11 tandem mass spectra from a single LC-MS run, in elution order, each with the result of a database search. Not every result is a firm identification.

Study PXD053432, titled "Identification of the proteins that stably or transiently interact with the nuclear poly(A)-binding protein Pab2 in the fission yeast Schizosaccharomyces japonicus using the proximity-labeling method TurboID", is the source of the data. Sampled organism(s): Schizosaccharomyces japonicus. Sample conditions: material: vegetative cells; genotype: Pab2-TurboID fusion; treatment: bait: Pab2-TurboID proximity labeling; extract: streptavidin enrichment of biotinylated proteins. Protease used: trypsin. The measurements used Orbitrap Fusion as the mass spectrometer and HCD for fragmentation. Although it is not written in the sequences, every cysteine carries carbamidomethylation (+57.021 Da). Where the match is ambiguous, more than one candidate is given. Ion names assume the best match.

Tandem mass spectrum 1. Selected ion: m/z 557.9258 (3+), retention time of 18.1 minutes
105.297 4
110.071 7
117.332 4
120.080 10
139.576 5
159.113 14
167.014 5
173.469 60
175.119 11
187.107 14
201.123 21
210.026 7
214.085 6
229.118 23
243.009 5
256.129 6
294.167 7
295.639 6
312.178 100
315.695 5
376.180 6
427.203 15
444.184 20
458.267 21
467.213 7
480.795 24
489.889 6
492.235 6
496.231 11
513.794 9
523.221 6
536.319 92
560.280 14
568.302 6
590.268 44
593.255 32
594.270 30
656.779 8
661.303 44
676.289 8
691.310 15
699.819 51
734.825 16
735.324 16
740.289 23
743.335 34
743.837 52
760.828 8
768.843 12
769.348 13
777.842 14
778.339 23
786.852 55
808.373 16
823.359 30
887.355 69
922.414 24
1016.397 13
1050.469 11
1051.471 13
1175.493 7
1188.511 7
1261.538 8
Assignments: 175.119 [y(1) +R]; 312.178 [y(2) +H]; 427.203 [y(3) +D]; 590.268 [y(4) +Y]; 295.639 [y(4)²⁺]; 661.303 [y(5) +A]; 808.373 [y(6) +F]; 922.414 [y(7) +N]; 1050.469 [y(8) +Q]; 594.270 [y(9)²⁺ +H]; 699.819 [y(11)²⁺ +PN]; 743.335 [y(12)²⁺ +S]; 786.852 [y(13)²⁺ +S]; 187.107 [b(2) +VS]; 294.167 [y(2)-H2O]; 691.310 [y(11)-NH3²⁺]; 734.825 [y(12)-NH3²⁺]; 777.842 [y(13)-H2O²⁺]; 778.339 [y(13)-NH3²⁺]; 256.129 [b(3)-H2O]; 159.113 [a(2)]; 110.071 [immonium H]; 120.080 [immonium F]; 735.324 [y(12)-NH3²⁺ 13C]; 743.837 [y(12)²⁺ 13C]; 1051.471 [y(8) 13C]
Suggested sequence: VSSPNHQNFAYDHR
Match confidence: confident
Also possible: none in contention

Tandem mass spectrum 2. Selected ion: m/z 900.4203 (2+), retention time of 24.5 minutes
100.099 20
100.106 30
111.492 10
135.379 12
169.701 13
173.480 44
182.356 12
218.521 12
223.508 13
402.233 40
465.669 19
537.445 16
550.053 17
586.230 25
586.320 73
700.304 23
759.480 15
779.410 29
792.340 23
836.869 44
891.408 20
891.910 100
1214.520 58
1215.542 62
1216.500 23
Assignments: 402.233 [y(4)]; 586.320 [y(6) +PS]; 586.230 [b(5)]; 1214.520 [b(10)]; 891.408 [precursor-H2O²⁺]; 891.910 [precursor-NH3²⁺]
Suggested sequence: CGRPDCIFAHPSPASK
Match confidence: possible
Also possible: none in contention

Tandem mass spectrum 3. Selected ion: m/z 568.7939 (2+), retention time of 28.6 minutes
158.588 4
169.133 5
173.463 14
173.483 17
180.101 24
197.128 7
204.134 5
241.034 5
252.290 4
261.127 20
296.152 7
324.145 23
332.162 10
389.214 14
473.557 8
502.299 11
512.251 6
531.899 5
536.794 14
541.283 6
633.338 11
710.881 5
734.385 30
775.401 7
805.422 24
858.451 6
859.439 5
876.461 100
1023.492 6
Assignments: 204.134 [y(2) +GK]; 389.214 [y(4) +GQ]; 502.299 [y(5) +L]; 633.338 [y(6) +M]; 734.385 [y(7) +T]; 805.422 [y(8) +A]; 876.461 [y(9) +A]; 1023.492 [y(10) +M[+15.9949]]; 512.251 [y(10)²⁺]; 261.127 [b(2) +LM[+15.9949]]; 332.162 [b(3) +A]; 858.451 [y(9)-H2O]; 859.439 [y(9)-NH3]; 197.128 [b(2)-CH4SO]; 536.794 [precursor-CH4SO²⁺]
Suggested sequence: LM[+15.9949]AATMLGQGK
Match confidence: confident
Also possible: none in contention

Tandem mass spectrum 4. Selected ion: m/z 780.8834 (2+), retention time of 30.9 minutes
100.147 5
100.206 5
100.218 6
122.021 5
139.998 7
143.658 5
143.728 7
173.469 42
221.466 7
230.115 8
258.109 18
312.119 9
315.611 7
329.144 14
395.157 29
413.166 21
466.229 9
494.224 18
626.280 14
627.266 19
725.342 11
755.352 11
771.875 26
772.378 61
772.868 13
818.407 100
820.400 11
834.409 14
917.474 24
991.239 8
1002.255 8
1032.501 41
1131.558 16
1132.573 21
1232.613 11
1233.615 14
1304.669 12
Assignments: 818.407 [y(7)]; 917.474 [y(8) +V]; 1032.501 [y(9) +D]; 1131.558 [y(10) +V]; 1232.613 [y(11) +T]; 258.109 [b(2) +QE]; 329.144 [b(3) +A]; 312.119 [b(3)-NH3]; 413.166 [b(4)-NH3]; 626.280 [b(6)-H2O]; 627.266 [b(6)-NH3]; 725.342 [b(7)-H2O]; 230.115 [a(2)]; 771.875 [precursor-H2O²⁺]; 1233.615 [y(11) 13C]
Suggested sequence: QEATVDVPSQEMVK
Match confidence: probable
Also possible: none in contention

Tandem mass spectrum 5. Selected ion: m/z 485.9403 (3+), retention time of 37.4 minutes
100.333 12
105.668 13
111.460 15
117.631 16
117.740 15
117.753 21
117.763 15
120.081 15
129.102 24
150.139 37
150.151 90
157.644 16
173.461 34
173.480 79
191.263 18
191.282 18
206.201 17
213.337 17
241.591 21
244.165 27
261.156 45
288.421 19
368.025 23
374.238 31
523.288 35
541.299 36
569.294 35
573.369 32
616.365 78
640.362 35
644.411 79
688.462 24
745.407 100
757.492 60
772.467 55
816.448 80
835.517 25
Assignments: 261.156 [y(2) +NK]; 374.238 [y(3) +L]; 244.165 [y(4)²⁺ +L]; 616.365 [y(5) +E]; 745.407 [y(6) +E]; 816.448 [y(7) +A]; 541.299 [b(5)]; 640.362 [b(6) +V]; 129.102 [y(1)-H2O]; 523.288 [b(5)-H2O]
Suggested sequence: VKEPSVAEELLNK
Match confidence: confident
Also possible: none in contention

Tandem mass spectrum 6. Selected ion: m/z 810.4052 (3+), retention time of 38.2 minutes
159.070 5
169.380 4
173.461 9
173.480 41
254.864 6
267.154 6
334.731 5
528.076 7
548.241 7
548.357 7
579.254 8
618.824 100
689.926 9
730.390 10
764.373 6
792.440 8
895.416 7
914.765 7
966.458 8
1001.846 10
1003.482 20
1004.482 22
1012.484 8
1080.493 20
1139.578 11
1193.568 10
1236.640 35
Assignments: 1139.578 [y(11)]; 1236.640 [y(12) +P]; 618.824 [y(12)²⁺]; 764.373 [b(10)]; 895.416 [b(11) +M]; 966.458 [b(12) +A]; 1080.493 [b(13) +N]; 1193.568 [b(14) +I]; 579.254 [b(8)-NH3]
Suggested sequence: NGPAGAGAPAMANIPPASEVNQAAPR
Match confidence: possible
Also possible: none in contention

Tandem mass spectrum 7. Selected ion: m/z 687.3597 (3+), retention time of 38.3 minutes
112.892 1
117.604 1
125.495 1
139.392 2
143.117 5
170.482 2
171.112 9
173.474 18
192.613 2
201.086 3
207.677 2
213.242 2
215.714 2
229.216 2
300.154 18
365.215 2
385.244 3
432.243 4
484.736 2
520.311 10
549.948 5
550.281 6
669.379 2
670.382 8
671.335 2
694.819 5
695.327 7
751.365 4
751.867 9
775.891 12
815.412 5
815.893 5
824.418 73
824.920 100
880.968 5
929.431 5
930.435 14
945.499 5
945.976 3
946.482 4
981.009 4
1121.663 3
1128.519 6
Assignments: 520.311 [y(4)]; 775.891 [y(13)²⁺]; 824.418 [y(14)²⁺ +P]; 880.968 [y(15)²⁺ +I]; 981.009 [y(17)²⁺ +AE]; 171.112 [b(2) +VA]; 300.154 [b(3) +E]; 815.412 [y(14)-H2O²⁺]; 815.893 [y(14)-NH3²⁺]; 143.117 [a(2)]; 365.215 [int PPAV]; 824.920 [y(14)²⁺ 13C]
Suggested sequence: VAEIPPAVHQMETHPYLK
Match confidence: probable
Also possible: none in contention

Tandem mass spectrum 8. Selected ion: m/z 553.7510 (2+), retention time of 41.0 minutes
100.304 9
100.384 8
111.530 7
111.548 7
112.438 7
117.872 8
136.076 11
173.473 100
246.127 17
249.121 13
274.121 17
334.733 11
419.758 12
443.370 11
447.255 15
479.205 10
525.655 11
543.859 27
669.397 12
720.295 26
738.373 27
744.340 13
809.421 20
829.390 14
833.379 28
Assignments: 720.295 [y(5)]; 833.379 [y(6) +I]; 274.121 [b(2) +CL]; 246.127 [a(2)]
Suggested sequence: CLIDDWER
Match confidence: possible
Also possible: none in contention

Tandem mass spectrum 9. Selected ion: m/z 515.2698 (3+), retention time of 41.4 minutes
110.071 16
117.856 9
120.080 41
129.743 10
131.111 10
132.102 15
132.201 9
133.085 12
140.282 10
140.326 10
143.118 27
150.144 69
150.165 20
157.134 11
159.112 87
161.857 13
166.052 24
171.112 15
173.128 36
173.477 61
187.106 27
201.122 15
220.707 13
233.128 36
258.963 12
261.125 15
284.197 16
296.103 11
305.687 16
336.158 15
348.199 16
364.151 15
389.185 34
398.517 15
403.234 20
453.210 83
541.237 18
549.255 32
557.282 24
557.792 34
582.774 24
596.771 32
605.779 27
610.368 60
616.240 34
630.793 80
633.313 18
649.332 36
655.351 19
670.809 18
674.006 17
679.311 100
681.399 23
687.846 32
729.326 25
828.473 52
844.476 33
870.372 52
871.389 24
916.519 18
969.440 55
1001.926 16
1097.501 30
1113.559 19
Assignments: no ion series assigned
Suggested sequence: no reliable match

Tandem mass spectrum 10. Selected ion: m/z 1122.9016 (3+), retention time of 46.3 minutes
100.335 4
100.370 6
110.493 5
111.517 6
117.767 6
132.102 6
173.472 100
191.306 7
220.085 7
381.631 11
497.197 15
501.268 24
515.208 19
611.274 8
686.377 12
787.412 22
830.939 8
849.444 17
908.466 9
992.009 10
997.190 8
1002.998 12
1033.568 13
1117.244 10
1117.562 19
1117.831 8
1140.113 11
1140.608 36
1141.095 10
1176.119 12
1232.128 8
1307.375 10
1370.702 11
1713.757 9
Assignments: 501.268 [y(4)]; 686.377 [y(6) +GK]; 849.444 [y(7) +Y]; 1033.568 [y(9) +AI]; 787.412 [y(14)²⁺]; 1140.113 [y(21)²⁺]; 515.208 [b(5)]; 1002.998 [b(19)²⁺]; 497.197 [b(5)-H2O]; 611.274 [b(6)-NH3]; 1117.244 [precursor-NH3³⁺]
Suggested sequence: EDGNVINFQAPTVHASLPNETVAIYGKPQEK
Match confidence: probable
Also possible: none in contention

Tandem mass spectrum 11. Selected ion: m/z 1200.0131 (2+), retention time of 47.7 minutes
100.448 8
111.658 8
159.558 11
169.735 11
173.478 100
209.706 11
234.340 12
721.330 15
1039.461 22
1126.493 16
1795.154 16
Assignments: 721.330 [y(9)]; 1039.461 [y(13)]; 1126.493 [y(14) +S]
Suggested sequence: GGGFGGGSSFGGGSGFSGGGFGGGGFGGGR
Match confidence: possible
Also possible: none in contention